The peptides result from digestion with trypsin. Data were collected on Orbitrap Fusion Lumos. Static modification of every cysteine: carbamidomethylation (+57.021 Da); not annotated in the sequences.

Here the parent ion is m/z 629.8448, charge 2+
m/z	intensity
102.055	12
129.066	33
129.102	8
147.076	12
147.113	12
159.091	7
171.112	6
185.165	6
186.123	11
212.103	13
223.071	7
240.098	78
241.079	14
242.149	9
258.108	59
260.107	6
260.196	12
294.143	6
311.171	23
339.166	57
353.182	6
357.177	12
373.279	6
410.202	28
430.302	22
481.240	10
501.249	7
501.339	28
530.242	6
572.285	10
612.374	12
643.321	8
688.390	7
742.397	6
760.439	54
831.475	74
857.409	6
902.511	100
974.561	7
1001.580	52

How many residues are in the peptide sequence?
12 amino acid residues.

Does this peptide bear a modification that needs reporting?
No, none.

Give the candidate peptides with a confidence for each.
EQVAAMQAGLLK, almost certain

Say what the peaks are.
  147.113 y1
  260.196 y2
  373.279 y3
  430.302 y4
  501.339 y5
  760.439 y7
  831.475 y8
  902.511 y9
  1001.580 y10
  258.108 b2
  357.177 b3
  129.102 y1-H2O
  612.374 y6-NH3
  240.098 b2-H2O
  241.079 b2-NH3
  339.166 b3-H2O
  410.202 b4-H2O
  481.240 b5-H2O
  102.055 a1
  129.066 internal AG
  171.112 internal VA
  242.149 internal VAA
  260.107 internal MQ

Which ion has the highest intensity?
The peak at m/z 902.511 is assigned to y9, which represents the last 9 residues (AAMQAGLLK), charge 1+.

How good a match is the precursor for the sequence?
The calculated m/z comes out at 629.8448, for an error of 0.0 ppm.

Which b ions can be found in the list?
b2 and b3.